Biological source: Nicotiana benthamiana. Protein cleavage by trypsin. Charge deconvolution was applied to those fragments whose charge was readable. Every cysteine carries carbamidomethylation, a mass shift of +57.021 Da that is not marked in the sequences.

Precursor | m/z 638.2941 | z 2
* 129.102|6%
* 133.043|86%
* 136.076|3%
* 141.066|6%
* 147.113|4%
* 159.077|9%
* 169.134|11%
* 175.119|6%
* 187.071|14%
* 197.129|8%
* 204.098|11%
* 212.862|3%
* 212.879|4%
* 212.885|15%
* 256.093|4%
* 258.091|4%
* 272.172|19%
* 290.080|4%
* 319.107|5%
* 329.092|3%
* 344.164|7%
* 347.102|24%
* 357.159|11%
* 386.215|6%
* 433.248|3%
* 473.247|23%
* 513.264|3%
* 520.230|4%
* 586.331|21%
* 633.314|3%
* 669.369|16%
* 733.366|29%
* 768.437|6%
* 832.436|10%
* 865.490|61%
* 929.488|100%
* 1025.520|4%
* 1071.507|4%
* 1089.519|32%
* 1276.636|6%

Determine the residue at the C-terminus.
R (arginine).

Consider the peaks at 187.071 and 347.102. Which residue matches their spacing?
The distance between the peaks is 160.031, which fits the residue mass of cysteine (C) with carbamidomethylation, 160.031.

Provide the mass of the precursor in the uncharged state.
Multiplying (m/z − 1.00728) by 2 gives a neutral mass of 1274.574 Da.

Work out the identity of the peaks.
175.119 -> y1 +R; 272.172 -> y2 +P; 386.215 -> y3 +N; 473.247 -> y4 +S; 586.331 -> y5 +I; 733.366 -> y6 +M[+15.9949]; 832.436 -> y7 +V; 929.488 -> y8 +P; 1089.519 -> y9 +C; 187.071 -> b2 +GE; 347.102 -> b3 +C; 669.369 -> y6-CH4SO; 768.437 -> y7-CH4SO; 865.490 -> y8-CH4SO; 1025.520 -> y9-CH4SO; 1071.507 -> y9-H2O; 329.092 -> b3-H2O; 159.077 -> a2; 319.107 -> a3; 169.134 -> PV-CO internal; 197.129 -> PV internal; 258.091 -> CP internal; 290.080 -> EC internal; 344.164 -> PVM[+15.9949] internal; 357.159 -> CPV internal; 133.043 -> immonium C(cam)

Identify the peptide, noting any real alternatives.
GECPVM[+15.9949]ISNPR
Match probability: 99%

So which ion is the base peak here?
The peak at m/z 929.488 is y8: the last 8 residues (PVMISNPR), charge 1+.

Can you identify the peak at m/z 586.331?
That's y5 at m/z 586.331, in other words the last 5 residues (ISNPR), charge 1+.

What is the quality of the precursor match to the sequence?
From the calculated m/z, 638.2946, an error of -0.9 ppm follows.